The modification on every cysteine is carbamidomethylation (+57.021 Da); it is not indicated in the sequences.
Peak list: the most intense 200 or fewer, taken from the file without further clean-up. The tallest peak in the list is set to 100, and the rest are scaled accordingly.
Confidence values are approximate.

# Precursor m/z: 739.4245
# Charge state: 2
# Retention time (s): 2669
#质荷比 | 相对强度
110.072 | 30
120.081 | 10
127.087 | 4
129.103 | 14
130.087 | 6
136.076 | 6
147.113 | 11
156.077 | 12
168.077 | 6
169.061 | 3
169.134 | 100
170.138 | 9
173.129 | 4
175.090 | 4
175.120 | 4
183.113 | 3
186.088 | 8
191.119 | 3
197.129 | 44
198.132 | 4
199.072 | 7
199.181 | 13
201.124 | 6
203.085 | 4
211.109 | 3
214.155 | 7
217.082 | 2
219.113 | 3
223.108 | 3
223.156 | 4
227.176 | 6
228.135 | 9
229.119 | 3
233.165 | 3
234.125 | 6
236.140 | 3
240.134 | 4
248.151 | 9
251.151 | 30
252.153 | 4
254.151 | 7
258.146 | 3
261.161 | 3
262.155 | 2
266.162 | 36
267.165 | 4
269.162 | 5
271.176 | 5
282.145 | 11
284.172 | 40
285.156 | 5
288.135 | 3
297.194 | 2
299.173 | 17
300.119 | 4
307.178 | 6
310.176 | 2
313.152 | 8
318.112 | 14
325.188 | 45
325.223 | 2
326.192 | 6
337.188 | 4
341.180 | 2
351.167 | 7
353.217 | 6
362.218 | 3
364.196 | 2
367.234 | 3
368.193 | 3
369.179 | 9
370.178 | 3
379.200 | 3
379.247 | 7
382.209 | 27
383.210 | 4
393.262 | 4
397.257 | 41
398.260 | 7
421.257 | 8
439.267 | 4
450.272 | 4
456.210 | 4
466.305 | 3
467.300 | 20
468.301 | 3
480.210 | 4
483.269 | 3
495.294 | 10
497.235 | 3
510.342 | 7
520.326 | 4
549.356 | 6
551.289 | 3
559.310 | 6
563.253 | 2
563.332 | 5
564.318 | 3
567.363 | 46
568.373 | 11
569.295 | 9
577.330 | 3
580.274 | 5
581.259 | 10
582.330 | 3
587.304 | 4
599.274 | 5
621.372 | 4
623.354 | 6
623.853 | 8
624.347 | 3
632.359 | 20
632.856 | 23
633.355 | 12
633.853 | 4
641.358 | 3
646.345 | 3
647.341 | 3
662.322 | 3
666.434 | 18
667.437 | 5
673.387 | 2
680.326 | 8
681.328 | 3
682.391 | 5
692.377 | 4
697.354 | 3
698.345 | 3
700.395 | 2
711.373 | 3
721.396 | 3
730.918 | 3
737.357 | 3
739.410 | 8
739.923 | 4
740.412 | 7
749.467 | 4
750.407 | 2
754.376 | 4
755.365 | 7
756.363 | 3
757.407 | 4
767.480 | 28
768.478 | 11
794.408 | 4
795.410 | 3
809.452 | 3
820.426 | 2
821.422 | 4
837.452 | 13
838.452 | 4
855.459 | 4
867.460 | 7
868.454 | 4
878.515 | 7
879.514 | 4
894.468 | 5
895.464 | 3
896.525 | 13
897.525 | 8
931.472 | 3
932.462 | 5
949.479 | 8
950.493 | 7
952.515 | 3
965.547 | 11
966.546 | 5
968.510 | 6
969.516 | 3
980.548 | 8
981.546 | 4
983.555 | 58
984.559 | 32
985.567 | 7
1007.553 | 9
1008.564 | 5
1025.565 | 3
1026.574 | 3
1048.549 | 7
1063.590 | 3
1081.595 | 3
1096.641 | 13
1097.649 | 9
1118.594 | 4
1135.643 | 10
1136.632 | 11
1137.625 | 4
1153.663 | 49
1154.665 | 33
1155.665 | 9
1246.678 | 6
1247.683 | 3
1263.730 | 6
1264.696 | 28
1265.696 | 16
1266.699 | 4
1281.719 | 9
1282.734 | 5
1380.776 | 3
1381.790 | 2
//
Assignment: PVQGLSETVGILHK
Estimated probability: 0.99
Calculated monoisotopic mass: 1476.8300 Da | Mass error: +3.0 ppm | From protein: GRAM domain-containing protein 2B (GRAMD2B, Q96HH9) | Location: 321-334 | Precursor neutral mass: 1476.834 Da | Order not fixed by the main ion series: P1-V2
Fragment matches:
m/z 169.13: a2
m/z 983.56: y9
m/z 1153.66: y11
m/z 567.36: y5
m/z 325.19: b3
m/z 197.13: b2
m/z 397.26: y3
m/z 284.17: y2
m/z 266.16: y2-H2O
m/z 1154.67: y11 M+1
m/z 984.56: y9 M+1
m/z 110.07: imm. H
m/z 251.15: internal LH
m/z 767.48: y7
m/z 1264.70: y12-NH3
m/z 382.21: b4
m/z 632.86: y12-NH3++
m/z 632.36: y12-H2O++
m/z 467.30: a5
m/z 666.43: y6
m/z 299.17: internal QGL
m/z 1265.70: y12-NH3 M+1
m/z 129.10: y1-H2O
m/z 1096.64: y10
m/z 896.53: y8
m/z 199.18: internal IL-CO
m/z 633.36: y12-NH3++ M+1
m/z 965.55: y9-H2O
m/z 147.11: y1
m/z 768.48: y7 M+1
m/z 1136.63: y11-NH3
m/z 1135.64: y11-H2O
m/z 495.29: b5
m/z 1281.72: y12
m/z 1097.65: y10 M+1
m/z 170.14: a2 M+1
m/z 228.14: internal VQ
m/z 1155.67: y11 M+2
m/z 186.09: internal QG
m/z 421.26: internal GILH
m/z 897.53: y8 M+1
m/z 985.57: y9 M+2
m/z 878.52: y8-H2O
m/z 379.25: y3-H2O
m/z 398.26: y3 M+1
m/z 510.34: y4
m/z 199.07: internal SE-H2O
m/z 201.12: internal LS
m/z 130.09: y1-NH3
m/z 227.18: internal IL
m/z 326.19: b3 M+1
m/z 968.51: b10
m/z 307.18: b3-H2O
m/z 667.44: y6 M+1
m/z 966.55: y9-H2O M+1
m/z 894.47: b9-NH3
m/z 285.16: internal VQG
m/z 682.39: y13-NH3++
m/z 240.13: internal GLS-H2O
m/z 223.16: internal LH-CO
m/z 794.41: b8-H2O
m/z 1266.70: y12-NH3 M+2
m/z 173.13: internal LS-CO
m/z 267.17: y2-H2O M+1
m/z 879.51: y8-H2O M+1
m/z 749.47: y7-H2O
m/z 383.21: b4 M+1
m/z 252.15: internal LH M+1
m/z 198.13: b2 M+1
m/z 633.85: y12-NH3++ M+2
m/z 895.46: b9-NH3 M+1
m/z 730.92: p-NH3++
m/z 969.52: b10 M+1
m/z 468.30: a5 M+1
m/z 1063.59: b11-H2O
m/z 258.15: internal GLS
m/z 183.11: internal LS-H2O
m/z 711.37: b7
m/z 577.33: y11++
m/z 582.33: b6
m/z 564.32: b6-H2O
m/z 641.36: y12++
m/z 1081.60: b11
m/z 795.41: b8-H2O M+1
m/z 217.08: internal SE
m/z 364.20: b4-H2O
m/z 297.19: a3

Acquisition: Sample from Homo sapiens. Fragmentation was carried out by HCD.